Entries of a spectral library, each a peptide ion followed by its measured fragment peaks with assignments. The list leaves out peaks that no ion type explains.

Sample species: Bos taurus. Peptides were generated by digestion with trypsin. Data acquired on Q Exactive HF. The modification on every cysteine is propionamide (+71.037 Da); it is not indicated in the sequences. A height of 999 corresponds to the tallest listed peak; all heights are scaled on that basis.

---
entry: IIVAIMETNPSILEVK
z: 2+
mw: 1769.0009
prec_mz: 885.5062
msms:
  129.102: 294  # y1-H2O
  130.086: 243  # y1-NH3
  147.112: 520  # y1
  199.180: 612  # a2
  227.175: 999  # b2
  280.165: 407  # internal-PSI-H2O
  284.196: 394  # internal-IVA
  298.175: 517  # internal-PSI
  313.151: 250  # internal-TNP
  326.242: 392  # b3
  397.282: 690  # b4
  488.306: 230  # y4
  785.470: 459  # y7
  1000.564: 275  # y9
  1129.599: 510  # y10
  1260.646: 766  # y11
  1373.735: 308  # y12
Est. probability: 99%